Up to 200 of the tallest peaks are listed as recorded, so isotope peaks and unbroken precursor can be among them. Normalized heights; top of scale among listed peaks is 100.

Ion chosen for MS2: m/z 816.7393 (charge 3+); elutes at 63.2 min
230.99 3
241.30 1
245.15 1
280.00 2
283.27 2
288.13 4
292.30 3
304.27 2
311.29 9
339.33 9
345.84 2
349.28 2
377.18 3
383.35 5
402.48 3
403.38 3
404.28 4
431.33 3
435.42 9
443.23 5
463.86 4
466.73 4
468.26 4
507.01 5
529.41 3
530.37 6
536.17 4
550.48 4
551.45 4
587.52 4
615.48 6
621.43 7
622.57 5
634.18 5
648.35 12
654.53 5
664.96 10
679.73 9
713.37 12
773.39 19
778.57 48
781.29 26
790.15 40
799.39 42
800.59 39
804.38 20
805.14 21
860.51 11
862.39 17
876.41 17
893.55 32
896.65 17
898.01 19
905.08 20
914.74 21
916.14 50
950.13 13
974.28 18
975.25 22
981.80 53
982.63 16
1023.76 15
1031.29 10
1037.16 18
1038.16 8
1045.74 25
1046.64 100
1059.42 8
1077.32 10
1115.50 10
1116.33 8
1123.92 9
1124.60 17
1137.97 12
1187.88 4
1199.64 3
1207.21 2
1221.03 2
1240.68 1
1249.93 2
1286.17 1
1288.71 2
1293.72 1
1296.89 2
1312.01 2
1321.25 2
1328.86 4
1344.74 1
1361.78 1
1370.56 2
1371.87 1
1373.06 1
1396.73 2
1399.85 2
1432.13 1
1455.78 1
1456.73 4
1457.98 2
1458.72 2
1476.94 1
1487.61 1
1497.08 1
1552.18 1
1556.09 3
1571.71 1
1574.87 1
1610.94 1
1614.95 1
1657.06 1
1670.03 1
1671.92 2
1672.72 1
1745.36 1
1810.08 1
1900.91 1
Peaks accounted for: 288.13: y(2) +LR | 402.48: y(4) +GG | 383.35: y(7)++ +SIY | 893.55: y(8) +K | 1458.72: y(13) | 1115.50: y(20)++ | 773.39: y(21)+++ +S | 1077.32: b(10) | 1023.76: b(18)++ | 1137.97: b(21)++ +GGL | 1059.42: b(10)-H2O | 778.57: y(14)++ or b(14)++ | 876.41: b(8)-NH3 or y(8)-NH3
Candidate sequences: {"MSQMLSKSPSSNNYKSIYGGLR": "good"}
Modifications: none | Monoisotopic mass: 2447.1937 Da | Precursor mass error: +1.0 ppm | Explained intensity: 17% | Backbone bonds with an ion: 9 of 21 | Precursor neutral mass: 2447.196 Da | Stretches of unproven order: Q3-P9, S11-Y14, S16-Y18

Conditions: Enzyme: trypsin. Low-resolution MS/MS; allow 0.5 m/z on fragment masses.